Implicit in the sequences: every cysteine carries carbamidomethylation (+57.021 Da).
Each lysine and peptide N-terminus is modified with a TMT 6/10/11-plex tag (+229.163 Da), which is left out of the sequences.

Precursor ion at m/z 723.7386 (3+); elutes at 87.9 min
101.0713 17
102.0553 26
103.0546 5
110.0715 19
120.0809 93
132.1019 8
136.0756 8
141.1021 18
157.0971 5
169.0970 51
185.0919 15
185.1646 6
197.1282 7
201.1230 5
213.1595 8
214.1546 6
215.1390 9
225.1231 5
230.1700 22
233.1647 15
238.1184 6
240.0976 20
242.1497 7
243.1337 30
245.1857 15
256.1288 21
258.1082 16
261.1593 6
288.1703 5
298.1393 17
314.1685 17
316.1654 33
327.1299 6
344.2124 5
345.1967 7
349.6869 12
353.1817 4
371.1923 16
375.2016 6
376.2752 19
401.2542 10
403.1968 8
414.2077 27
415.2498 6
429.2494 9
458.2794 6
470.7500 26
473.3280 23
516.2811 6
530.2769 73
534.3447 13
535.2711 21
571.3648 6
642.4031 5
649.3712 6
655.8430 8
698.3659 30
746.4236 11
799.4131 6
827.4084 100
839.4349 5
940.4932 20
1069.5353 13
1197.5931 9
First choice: NADPAELEQIVLSPAFIL (prob. 99%)
Modifications: only the fixed ones
Error: +0.4 ppm
Intensity explained: 54%
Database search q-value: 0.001
Protein: Collagen alpha-3(VI) chain (COL6A3, P12111)
Residues: 977-994
Measured neutral mass: 2168.194 Da
Residues whose order the peaks leave open: P4-A5, I10-F16
Peaks accounted for:
- 827.41: b6
- 120.08: Imm-F
- 530.28: b3
- 316.17: internal PAF
- 698.37: b5
- 102.06: Imm-E
- 230.17: tag ion
- 256.13: internal SPA
- 940.49: b7
- 314.17: internal AEL
- 298.14: internal PAE
- 101.07: Imm-Q
- 371.19: internal LEQ
- 245.19: y2
- 1069.54: b8
- 429.25: internal PAFI
- 1197.59: b9
- 403.20: internal SPAF
- 132.10: y1
- 799.41: a6
- 238.12: internal SPA-H2O
- 415.25: b2
- 344.21: b1
- 353.18: internal LEQ-H2O

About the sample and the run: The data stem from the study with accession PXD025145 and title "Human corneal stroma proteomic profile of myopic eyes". The sample under study is from Homo sapiens. Cross-sectional case-control study comparing the corneal stroma proteome of eyes with low versus high myopia, using lenticules removed during small incision lenticule extraction surgery. Nine eyes per group were pooled into three mixtures per group, labelled with TMT and analysed together in one multiplex split into fractions; key proteins were validated by PRM. Sample details: run type: fraction series; material: corneal stroma tissue (surgical lenticule); clinical group: myopia; tmt channels: low myopia (3 pools) and high myopia (3 pools); fraction: fraction 8. Proteins were cut into peptides with trypsin. Tandem mass spectra were obtained on Q Exactive by means of HCD fragmentation.